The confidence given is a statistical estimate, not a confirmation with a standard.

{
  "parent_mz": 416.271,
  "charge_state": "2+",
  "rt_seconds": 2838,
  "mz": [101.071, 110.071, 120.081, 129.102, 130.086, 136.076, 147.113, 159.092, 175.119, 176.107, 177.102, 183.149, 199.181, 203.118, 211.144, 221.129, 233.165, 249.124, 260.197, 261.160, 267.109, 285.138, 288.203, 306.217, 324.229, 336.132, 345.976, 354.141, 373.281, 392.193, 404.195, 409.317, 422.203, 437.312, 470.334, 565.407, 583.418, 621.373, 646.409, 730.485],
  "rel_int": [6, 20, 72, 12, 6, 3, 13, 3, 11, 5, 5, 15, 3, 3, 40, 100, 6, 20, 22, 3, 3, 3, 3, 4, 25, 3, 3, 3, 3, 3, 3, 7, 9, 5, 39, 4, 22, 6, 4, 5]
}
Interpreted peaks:
* 147.113 = y1 +K
* 260.197 = y2 +I
* 373.281 = y3 +L
* 470.334 = y4 +P
* 583.418 = y5 +L
* 730.485 = y6 +F
* 249.124 = b2 +TF
* 129.102 = y1-H2O
* 130.086 = y1-NH3
* 221.129 = a2
* 183.149 = LP-CO internal
* 211.144 = LP internal
* 233.165 = FL-CO internal
* 261.160 = FL internal
* 324.229 = LPL internal
* 437.312 = LPLI internal
* 120.081 = imm. F
Leading candidate: TFLPLIK - high, 98%
Mods: none
Elemental formula: C42H70N8O9
Calculated mass: 830.5266 Da
Explained intensity: 78%
Backbone bonds with an ion: 6 of 6
Order not fixed by the main ion series: none

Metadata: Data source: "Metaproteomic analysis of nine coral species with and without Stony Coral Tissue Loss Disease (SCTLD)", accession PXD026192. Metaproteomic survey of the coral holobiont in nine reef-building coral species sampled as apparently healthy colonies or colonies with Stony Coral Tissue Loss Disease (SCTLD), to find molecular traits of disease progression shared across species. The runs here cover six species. Enzymatic digestion was performed using trypsin. Spectra from Orbitrap Fusion Lumos.